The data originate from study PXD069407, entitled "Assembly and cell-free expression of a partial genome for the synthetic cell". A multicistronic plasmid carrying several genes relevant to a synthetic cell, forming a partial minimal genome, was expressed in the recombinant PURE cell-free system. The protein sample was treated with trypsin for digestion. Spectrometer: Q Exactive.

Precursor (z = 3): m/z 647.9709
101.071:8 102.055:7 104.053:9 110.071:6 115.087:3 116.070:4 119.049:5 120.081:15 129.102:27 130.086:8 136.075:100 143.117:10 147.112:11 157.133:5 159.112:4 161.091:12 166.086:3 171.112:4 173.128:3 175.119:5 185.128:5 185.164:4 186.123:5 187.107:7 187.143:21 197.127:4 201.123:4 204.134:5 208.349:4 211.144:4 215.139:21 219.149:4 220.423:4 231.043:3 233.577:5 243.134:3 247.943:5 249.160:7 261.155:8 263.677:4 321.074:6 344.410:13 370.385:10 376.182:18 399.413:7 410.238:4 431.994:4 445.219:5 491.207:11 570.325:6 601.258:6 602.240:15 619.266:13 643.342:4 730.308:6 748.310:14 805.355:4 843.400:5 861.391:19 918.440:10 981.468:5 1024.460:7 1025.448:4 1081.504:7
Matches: {"IC[+305.0682]IVALYLEQDDGGK": "85%", "anything else": "15%"}
Chemical formula: C82H132N20O30S2
Monoisotopic mass: 1940.8860 Da
Error: +2.5 ppm
Explained intensity: 62%
Cleavages seen: 10 of 14
Protein: CDP-diacylglycerol--serine O-phosphatidyltransferase PssA (pssA, P23830)
Observed mass: 1940.891 Da
Explained peaks: 101.071 imm Q; 102.055 imm E; 129.102 y1-H2O; 130.086 y1-NH3; 136.075 imm Y; 143.117 int VA-CO; 147.112 y1; 157.133 int AL-CO; 171.112 int VA; 185.128 int AL; 186.123 y2-H2O; 187.107 y2-NH3; 204.134 y2; 215.139 int LE-CO; 243.134 int LE; 261.155 y3; 376.182 y4; 491.207 y5; 601.258 y6-H2O; 602.240 y6-NH3; 619.266 y6; 748.310 y7; 805.355 b5; 861.391 y8; 918.440 b6; 1024.460 y9; 1081.504 b7